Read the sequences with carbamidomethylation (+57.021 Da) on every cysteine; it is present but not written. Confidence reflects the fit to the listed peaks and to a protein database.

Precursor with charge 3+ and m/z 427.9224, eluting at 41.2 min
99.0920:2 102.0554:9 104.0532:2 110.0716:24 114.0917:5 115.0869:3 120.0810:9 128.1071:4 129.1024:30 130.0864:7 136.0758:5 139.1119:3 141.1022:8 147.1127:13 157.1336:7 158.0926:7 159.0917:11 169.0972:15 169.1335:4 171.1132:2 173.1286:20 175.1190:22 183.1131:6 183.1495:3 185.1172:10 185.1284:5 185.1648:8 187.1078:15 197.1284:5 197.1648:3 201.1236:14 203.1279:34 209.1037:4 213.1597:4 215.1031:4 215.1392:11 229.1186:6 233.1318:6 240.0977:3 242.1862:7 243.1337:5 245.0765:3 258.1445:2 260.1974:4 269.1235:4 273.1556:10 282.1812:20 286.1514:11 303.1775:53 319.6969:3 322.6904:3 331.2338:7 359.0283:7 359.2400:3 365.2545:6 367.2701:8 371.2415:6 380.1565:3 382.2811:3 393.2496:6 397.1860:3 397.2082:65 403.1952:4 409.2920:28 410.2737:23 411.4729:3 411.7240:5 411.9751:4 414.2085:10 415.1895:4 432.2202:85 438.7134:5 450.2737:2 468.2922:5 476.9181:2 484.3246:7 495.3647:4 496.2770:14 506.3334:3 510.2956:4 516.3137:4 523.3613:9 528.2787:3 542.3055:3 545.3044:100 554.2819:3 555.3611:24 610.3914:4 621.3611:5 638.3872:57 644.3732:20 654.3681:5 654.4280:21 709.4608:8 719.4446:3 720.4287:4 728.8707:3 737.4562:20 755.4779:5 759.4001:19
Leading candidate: KLPALDVLEQR (confidence 99%)
Modifications: none | Theoretical neutral mass: 1280.7452 Da | Precursor mass error: +0.1 ppm | Cleavages seen: 8 of 10 | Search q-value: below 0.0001 | Protein: Phosphoglycerate kinase, plasmid (cbbKP, P50320) | Position in protein: 399-409 | Taxon: Cupriavidus necator | Measured neutral mass: 1280.745 Da
Fragment matches:
E immonium: 102.0554
int PA-CO: 141.1022
int AL-CO: 157.1336
y1-NH3: 158.0926
int PA: 169.0972
y1: 175.1190
int AL: 185.1284
int VL-CO: 185.1648
int DV-CO: 187.1078
b4-NH3++: 197.1284
int LD-CO: 201.1236
int VL: 213.1597
int DV: 215.1031
int LE-CO: 215.1392
int LD: 229.1186
b2: 242.1862
int LE: 243.1337
y4++: 273.1556
int LPA: 282.1812
y2-NH3: 286.1514
y2: 303.1775
b6++: 319.6969
y5++: 322.6904
a4: 382.2811
b4-NH3: 393.2496
int PALD: 397.2082
b4: 410.2737
y3-H2O: 414.2085
y3-NH3: 415.1895
y3: 432.2202
a5: 495.3647
int PALDV: 496.2770
b5-NH3: 506.3334
b5: 523.3613
y4-NH3: 528.2787
y4: 545.3044
a6: 610.3914
b6-NH3: 621.3611
b6: 638.3872
y5: 644.3732
a7: 709.4608
b7-H2O: 719.4446
b7-NH3: 720.4287
b7: 737.4562
y6: 759.4001

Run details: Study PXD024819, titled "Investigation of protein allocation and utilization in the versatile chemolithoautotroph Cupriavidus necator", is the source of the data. This sample is of Cupriavidus necator H16 origin. Sample details: strain: H16 (DSM 428); genome: GCA_000009285.2; material: whole cells; setting: chemostat steady state; medium: minimal medium, ammonium limitation (fructose carbon source); dilution rate: 0.20 per hour. The proteins underwent trypsin digestion. How were the spectra acquired? On Q Exactive HF, using HCD.